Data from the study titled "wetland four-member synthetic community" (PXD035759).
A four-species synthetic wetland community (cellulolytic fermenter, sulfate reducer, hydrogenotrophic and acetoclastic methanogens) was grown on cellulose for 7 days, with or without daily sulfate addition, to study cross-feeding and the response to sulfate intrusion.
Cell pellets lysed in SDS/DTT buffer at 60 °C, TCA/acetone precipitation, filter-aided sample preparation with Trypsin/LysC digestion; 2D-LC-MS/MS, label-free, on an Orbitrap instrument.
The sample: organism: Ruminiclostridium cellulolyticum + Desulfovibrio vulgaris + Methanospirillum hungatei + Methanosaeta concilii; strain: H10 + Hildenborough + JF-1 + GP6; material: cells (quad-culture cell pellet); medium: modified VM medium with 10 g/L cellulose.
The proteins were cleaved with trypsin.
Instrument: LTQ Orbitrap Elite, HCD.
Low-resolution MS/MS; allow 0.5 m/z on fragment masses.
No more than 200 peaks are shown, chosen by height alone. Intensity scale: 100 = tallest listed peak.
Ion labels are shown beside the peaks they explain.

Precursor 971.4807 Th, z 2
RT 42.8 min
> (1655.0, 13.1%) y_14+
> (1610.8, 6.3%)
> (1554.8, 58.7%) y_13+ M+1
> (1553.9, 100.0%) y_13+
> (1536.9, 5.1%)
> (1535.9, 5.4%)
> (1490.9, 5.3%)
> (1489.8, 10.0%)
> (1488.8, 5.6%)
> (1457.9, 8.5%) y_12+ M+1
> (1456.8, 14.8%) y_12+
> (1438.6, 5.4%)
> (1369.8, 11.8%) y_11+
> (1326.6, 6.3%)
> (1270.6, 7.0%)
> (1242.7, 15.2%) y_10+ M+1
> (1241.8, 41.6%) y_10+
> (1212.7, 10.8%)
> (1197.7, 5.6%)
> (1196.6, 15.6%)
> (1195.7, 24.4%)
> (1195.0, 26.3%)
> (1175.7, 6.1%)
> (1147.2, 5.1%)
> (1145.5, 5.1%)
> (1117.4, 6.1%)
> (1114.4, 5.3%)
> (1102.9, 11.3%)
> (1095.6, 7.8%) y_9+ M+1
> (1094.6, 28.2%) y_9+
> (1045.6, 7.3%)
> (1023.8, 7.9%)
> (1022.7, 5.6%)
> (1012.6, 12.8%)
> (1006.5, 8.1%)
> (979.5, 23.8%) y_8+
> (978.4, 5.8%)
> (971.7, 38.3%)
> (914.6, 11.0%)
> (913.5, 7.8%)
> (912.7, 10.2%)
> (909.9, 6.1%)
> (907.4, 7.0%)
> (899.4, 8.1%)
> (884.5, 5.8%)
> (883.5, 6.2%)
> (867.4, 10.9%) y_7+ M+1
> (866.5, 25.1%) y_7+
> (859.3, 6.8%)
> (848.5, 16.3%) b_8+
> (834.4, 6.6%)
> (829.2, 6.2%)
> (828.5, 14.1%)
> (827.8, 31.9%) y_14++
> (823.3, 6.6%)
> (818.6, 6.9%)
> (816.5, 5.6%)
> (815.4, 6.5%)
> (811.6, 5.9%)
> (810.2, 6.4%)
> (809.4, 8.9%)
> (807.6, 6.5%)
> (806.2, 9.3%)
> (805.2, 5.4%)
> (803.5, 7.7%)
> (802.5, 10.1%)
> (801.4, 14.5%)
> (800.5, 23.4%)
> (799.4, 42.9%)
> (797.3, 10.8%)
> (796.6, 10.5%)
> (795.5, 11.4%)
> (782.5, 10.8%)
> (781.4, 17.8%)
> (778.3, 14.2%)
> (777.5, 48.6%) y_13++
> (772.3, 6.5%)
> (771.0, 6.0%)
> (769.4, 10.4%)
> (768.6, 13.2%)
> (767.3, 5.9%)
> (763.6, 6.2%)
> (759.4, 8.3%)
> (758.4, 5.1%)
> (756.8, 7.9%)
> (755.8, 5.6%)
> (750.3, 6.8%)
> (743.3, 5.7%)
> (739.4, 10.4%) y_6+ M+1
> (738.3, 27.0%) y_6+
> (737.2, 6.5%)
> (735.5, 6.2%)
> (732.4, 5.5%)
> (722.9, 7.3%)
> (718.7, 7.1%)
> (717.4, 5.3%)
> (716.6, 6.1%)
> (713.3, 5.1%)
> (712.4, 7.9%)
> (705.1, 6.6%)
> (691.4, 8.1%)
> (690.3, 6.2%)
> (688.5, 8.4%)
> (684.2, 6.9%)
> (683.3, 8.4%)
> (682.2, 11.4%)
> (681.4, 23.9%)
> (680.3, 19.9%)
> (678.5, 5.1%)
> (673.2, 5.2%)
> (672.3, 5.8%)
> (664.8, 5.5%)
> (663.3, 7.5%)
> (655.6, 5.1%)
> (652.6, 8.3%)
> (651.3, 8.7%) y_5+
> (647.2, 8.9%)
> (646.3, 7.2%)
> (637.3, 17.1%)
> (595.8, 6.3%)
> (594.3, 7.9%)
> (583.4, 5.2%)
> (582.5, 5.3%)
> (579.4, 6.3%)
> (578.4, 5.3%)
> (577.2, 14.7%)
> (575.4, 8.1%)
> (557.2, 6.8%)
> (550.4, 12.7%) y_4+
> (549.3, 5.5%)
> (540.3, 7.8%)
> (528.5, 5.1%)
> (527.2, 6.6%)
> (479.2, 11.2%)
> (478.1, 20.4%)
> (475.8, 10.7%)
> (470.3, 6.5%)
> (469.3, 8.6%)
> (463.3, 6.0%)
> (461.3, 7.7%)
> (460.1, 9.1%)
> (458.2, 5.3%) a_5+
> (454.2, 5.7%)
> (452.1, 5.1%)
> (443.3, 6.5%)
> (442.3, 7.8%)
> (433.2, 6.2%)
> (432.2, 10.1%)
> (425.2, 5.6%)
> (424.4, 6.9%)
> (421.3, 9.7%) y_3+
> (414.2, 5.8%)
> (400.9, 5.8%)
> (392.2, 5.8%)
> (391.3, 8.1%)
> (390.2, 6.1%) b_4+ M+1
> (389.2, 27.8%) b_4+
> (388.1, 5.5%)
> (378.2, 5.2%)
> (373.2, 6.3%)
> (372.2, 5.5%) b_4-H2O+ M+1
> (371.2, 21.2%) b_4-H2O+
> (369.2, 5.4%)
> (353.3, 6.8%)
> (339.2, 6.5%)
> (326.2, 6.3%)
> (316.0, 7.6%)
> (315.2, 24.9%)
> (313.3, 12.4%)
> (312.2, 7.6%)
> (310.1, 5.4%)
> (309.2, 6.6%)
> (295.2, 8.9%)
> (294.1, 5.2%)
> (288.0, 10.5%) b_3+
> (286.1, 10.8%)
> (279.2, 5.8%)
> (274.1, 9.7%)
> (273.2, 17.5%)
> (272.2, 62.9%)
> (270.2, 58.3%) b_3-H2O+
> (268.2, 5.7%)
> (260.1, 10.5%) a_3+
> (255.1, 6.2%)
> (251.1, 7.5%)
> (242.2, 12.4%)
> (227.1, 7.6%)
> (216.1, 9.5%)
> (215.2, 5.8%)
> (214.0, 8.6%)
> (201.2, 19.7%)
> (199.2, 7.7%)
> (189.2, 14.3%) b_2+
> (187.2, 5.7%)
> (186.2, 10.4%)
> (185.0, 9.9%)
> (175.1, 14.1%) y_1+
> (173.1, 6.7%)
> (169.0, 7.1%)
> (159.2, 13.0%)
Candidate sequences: {"STVTPSQFDLQSTEFVR": "99%"}
Elemental formula: C85H132N22O30; Monoisotopic mass: 1940.9480 Da; Matched intensity: 31%; Organism: Ruminiclostridium cellulolyticum; Residues whose order the peaks leave open: S1-T2, F15-V16